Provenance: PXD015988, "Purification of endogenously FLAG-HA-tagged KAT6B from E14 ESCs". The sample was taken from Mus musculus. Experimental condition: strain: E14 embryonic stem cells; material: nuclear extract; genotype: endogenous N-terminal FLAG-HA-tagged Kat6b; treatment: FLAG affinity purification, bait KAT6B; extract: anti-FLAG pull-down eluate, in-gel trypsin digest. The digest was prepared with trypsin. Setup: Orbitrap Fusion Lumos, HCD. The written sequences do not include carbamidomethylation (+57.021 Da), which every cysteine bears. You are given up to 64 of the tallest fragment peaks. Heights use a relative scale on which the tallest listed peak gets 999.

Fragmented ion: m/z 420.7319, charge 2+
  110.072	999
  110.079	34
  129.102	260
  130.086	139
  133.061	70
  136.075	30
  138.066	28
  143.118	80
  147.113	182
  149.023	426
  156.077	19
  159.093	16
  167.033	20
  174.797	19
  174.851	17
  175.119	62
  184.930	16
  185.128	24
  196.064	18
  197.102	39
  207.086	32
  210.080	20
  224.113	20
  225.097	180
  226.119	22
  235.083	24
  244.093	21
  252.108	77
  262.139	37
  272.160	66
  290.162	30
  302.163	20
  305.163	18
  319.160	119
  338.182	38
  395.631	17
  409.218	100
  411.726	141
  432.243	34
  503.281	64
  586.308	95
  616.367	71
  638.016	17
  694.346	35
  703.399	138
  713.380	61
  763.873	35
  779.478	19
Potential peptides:
1) HSLAIGDK (confidence 99%)
Mods: none
Molecular formula: C36H61N11O12
Protein: Protein RRP5 homolog (Pdcd11, Q6NS46)
Location: 1042-1049
Observed mass: 839.449 Da
Residues whose order the peaks leave open: none
Explained peaks:
* 147.113 = y1
* 262.139 = y2
* 319.160 = y3
* 432.243 = y4
* 503.281 = y5
* 616.367 = y6
* 703.399 = y7
* 225.097 = b2
* 338.182 = b3
* 409.218 = b4
* 290.162 = b6^2+
* 694.346 = b7
* 129.102 = y1-18
* 130.086 = y1-17
* 207.086 = b2-18
* 197.102 = a2
* 411.726 = parent-18^2+
* 185.128 = LA internal
* 272.160 = SLA internal
* 110.072 = imm H